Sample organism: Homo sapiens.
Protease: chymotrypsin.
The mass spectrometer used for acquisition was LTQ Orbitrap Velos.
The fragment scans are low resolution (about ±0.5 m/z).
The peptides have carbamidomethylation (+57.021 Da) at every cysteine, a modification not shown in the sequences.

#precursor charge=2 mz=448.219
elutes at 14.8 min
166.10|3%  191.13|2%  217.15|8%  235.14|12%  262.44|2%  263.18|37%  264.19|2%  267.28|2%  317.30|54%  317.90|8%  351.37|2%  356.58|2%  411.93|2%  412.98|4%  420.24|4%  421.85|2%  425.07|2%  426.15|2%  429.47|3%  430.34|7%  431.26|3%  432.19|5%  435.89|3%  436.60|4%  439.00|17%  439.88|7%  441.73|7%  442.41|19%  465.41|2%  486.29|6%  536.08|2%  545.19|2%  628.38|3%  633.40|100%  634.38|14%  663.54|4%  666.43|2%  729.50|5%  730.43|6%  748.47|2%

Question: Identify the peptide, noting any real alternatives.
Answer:
- FDPANGKF, probability 99%

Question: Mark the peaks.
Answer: 633.40 [y6] | 317.30 [y6++] | 263.18 [b2] | 439.00 [precursor-H2O++] | 634.38 [y6 iso1] | 235.14 [a2] | 166.10 [y1] | 431.26 [b4] | 465.41 [y4] | 545.19 [b5] | 748.47 [y7] | 351.37 [y3]

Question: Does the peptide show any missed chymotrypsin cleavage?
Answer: 1, on the C-terminal side of F1.

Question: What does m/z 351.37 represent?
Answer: The m/z 351.37 peak is y3, meaning the last 3 residues (GKF), charge 1+.

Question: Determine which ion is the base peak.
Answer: m/z 633.40, ion y6, the last 6 residues (PANGKF), charge 1+.

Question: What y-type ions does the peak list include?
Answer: y1, y3, y4, y6 and y7.